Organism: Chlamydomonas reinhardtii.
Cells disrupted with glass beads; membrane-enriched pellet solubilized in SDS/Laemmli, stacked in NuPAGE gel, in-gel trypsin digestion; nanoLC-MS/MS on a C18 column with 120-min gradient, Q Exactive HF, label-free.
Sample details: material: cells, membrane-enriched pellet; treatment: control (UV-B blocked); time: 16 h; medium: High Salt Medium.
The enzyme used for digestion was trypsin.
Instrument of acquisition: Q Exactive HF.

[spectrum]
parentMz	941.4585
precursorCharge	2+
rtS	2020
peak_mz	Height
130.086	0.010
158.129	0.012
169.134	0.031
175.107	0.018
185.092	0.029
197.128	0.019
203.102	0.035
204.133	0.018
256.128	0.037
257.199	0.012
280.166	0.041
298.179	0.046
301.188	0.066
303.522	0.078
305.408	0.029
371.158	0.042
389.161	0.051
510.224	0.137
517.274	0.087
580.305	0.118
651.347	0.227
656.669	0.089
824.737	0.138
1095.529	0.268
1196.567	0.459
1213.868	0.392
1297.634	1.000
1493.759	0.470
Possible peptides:
1) TTADPVTTDDTIAFSAGAK 90%
PTMs: none | Chemical formula: C80H128N20O32 | Mass error: +1.1 ppm | Explained intensity: 71% | Bond coverage: 7 of 18 | Order not fixed by the main ion series: A3-D4, P5-V6, D9-I12, F14-K19
Fragment matches: y6 = 580.305, y7 +A = 651.347, y11 = 1095.529, y12 +T = 1196.567, y13 +T = 1297.634, y15 +PV = 1493.759, b2 +TT = 203.102, b4 +AD = 389.161, y1-NH3 = 130.086, b2-H2O = 185.092, b3-H2O = 256.128, b4-H2O = 371.158, a2 = 175.107, internal PV-CO = 169.134, internal PV = 197.128